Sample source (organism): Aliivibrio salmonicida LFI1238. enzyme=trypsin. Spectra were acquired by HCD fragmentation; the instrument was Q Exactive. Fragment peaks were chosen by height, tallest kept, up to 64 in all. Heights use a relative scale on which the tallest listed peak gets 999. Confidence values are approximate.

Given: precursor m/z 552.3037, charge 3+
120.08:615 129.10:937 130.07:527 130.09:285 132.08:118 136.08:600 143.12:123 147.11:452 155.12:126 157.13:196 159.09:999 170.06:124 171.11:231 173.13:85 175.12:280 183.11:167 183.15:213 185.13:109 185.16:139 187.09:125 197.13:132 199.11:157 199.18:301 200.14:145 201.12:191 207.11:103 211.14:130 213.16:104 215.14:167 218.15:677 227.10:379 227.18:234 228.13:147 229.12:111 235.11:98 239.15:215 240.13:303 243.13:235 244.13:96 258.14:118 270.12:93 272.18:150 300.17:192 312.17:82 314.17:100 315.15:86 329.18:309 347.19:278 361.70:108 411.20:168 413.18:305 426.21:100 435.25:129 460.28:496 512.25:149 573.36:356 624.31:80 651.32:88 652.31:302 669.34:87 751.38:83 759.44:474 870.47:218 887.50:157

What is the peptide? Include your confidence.
QKPEWVQWLLEAK
Estimated probability: 99%

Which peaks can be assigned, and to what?
- b2-H2O++, 120.08
- y1-H2O, 129.10
- y1-NH3, 130.09
- y1, 147.11
- immonium W, 159.09
- PE-CO internal, 199.11
- LL-CO internal, 199.18
- y2-H2O, 200.14
- y2-NH3, 201.12
- LE-CO internal, 215.14
- y2, 218.15
- PE internal, 227.10
- LL internal, 227.18
- VQ internal, 228.13
- b2-H2O, 239.15
- b2-NH3, 240.13
- LE internal, 243.13
- WL-CO internal, 272.18
- WL internal, 300.17
- LEA internal, 314.17
- QW internal, 315.15
- y3-H2O, 329.18
- y3, 347.19
- PEW internal, 413.18
- y7-H2O++, 435.25
- y4, 460.28
- PEWV internal, 512.25
- y5, 573.36
- b5-H2O, 651.32
- b5-NH3, 652.31
- b5, 669.34
- b6-NH3, 751.38
- y6, 759.44
- y7-NH3, 870.47
- y7, 887.50